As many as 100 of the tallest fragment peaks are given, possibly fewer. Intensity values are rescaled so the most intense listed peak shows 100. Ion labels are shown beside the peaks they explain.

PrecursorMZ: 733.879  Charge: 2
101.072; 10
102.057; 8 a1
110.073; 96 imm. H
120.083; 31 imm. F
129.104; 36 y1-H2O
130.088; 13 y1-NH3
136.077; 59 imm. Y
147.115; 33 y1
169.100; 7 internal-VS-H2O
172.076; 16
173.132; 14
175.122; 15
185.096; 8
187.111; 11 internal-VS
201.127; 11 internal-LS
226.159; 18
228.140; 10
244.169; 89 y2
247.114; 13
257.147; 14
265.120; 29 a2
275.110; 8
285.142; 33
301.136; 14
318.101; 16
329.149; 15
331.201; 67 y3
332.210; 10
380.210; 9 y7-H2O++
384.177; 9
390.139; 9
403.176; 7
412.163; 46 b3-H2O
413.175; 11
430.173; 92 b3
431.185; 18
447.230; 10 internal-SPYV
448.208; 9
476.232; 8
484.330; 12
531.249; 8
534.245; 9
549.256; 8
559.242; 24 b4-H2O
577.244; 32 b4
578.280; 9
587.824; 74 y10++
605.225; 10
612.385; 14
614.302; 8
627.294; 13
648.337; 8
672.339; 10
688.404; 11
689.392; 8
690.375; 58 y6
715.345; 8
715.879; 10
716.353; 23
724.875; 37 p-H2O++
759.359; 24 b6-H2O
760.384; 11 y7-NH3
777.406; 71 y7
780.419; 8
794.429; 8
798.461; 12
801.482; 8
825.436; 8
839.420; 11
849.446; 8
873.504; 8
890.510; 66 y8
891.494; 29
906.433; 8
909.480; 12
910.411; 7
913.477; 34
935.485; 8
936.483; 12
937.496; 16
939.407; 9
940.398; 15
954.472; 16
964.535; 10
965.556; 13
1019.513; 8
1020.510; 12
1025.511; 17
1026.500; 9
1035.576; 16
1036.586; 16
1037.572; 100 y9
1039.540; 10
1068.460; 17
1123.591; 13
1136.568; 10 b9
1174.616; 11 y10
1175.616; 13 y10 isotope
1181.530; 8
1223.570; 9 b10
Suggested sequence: EYHFLSPYVSPK 99%
Calculated mass: 1465.7242 Da | Taxon: Homo sapiens | Measured neutral mass: 1465.743 Da | Specificity: one end was not made by the enzyme

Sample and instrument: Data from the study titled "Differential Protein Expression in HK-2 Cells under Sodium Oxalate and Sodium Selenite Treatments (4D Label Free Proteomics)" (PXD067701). The sample comes from Homo sapiens. The sample: strain: HK-2; material: cells; treatment: sodium oxalate. For digestion, trypsin was used. Peptides were fragmented with HCD and the spectra were recorded on Q Exactive.